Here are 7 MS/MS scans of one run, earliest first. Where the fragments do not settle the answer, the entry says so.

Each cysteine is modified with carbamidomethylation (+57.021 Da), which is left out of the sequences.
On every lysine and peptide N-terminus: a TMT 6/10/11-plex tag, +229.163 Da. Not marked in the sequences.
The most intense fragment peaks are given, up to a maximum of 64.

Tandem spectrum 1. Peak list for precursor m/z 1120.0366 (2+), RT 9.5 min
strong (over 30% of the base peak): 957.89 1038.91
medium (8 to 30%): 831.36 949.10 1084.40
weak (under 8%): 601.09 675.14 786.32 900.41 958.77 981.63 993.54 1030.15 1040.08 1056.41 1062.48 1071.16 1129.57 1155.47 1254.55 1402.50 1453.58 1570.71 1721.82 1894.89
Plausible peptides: no confident match

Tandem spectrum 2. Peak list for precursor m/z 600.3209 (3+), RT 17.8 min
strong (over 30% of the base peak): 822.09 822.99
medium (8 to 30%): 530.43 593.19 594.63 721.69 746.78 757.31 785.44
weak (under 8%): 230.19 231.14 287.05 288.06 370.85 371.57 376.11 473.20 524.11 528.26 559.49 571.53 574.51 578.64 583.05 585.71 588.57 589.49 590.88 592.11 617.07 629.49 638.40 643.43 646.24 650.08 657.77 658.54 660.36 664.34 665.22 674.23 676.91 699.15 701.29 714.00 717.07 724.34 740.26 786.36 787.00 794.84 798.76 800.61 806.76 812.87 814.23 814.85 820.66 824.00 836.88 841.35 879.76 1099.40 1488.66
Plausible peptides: none found

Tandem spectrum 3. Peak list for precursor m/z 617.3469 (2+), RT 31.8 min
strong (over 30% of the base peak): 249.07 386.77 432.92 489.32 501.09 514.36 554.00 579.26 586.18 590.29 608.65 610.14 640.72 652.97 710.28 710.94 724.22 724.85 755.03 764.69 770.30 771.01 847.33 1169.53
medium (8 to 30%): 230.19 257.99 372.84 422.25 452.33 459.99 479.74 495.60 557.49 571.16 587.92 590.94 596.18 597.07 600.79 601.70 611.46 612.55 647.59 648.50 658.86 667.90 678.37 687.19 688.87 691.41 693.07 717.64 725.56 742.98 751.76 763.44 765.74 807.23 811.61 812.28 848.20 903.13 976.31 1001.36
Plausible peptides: no confident match

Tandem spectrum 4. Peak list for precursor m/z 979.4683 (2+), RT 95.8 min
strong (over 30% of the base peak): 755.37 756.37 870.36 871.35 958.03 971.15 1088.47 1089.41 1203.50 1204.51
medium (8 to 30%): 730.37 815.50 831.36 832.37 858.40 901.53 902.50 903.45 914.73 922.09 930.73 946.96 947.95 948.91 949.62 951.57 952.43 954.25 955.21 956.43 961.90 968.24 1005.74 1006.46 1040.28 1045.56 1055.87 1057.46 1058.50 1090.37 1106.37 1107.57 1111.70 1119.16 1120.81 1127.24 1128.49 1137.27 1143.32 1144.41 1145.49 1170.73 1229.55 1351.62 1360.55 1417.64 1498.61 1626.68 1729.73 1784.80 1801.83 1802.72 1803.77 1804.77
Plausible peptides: no confident match

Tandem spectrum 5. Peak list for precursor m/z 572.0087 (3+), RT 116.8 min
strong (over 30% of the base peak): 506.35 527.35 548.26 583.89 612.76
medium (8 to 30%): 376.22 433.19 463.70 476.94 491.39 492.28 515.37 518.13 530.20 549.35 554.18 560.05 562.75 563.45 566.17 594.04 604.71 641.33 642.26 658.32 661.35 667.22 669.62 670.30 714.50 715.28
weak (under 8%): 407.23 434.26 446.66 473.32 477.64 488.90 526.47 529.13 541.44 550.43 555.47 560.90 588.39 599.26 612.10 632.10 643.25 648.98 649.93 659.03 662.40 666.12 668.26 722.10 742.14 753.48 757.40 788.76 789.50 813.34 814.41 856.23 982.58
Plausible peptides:
  SLVLDGPAALDGK | very high
Calculated monoisotopic mass: 1713.0078 Da
Share of listed intensity explained: 49%
Bonds covered: 7 of 12
Source protein: Membrane-associated guanylate kinase, WW and PDZ domain-containing protein 1 (MAGI1, Q96QZ7)
Residues whose order the peaks leave open: S1-D5, P7-A8
Fragment matches: y1 = 376.22; y2 = 433.19; y2 iso1 = 434.26; b9 2+ = 527.35; y3-H2O = 530.20; y3 = 548.26; y3 iso1 = 549.35; parent-H2O 3+ = 566.17; b10 2+ = 583.89; b11 2+ = 641.33; y4 = 661.35; y4 iso1 = 662.40; b12 2+ = 670.30; y5-NH3 = 715.28; b5 = 757.40; b6 = 814.41; b8 = 982.58

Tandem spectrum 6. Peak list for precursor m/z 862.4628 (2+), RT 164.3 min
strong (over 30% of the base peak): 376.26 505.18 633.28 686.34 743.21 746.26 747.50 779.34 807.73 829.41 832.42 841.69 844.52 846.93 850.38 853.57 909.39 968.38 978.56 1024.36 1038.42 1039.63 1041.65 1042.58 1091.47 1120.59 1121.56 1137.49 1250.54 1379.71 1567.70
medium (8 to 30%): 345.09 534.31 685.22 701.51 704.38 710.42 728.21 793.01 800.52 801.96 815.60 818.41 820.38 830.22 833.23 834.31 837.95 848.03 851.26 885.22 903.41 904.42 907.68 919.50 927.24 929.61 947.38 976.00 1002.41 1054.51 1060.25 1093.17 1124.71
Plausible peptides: not identified

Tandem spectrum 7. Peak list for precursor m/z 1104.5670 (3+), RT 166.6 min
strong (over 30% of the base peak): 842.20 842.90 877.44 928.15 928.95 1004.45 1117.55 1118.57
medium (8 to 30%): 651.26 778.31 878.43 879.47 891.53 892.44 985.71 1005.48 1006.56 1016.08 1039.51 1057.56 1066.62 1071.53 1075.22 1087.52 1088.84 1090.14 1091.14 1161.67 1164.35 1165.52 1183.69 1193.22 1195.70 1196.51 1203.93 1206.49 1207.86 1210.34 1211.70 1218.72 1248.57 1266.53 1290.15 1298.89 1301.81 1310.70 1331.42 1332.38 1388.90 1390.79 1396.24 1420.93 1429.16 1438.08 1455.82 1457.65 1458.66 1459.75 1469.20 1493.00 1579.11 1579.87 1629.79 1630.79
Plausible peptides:
  SSEMNILIPQDGDYREFPIPEQFK | high
Calculated monoisotopic mass: 3310.6950 Da
Share of listed intensity explained: 41%
Bonds covered: 13 of 23
Source protein: Adenylyl cyclase-associated protein 2 (CAP2, P40123)
Residues whose order the peaks leave open: S1-N5, P9-Q10, G12-D13, Y14-E16, Q22-F23
Fragment matches: y3 = 651.26; b5 = 778.31; y11 2+ = 842.20; y5 = 877.44; y5 iso1 = 878.43; y13 2+ = 928.15; y14 2+ = 985.71; b7 = 1004.45; b7 iso1 = 1005.48; b16 2+ = 1039.51; y7 = 1087.52; b8 = 1117.55; b18 2+ = 1161.67; b20 2+ = 1266.53; b21 2+ = 1331.42; b11 = 1457.65; b23 2+ = 1469.20; b13 = 1629.79; b13 iso1 = 1630.79

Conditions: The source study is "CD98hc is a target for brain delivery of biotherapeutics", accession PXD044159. The analysed material came from Homo sapiens. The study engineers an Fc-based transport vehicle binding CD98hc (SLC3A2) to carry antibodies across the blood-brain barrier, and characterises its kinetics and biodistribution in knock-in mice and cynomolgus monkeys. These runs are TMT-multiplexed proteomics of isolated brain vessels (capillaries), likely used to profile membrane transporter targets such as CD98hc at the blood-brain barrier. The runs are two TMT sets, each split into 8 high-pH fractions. Proteins were cut into peptides with trypsin. For these measurements the instrument was Orbitrap Fusion and fragmentation was done by CID. Low-resolution MS/MS; allow 0.5 m/z on fragment masses.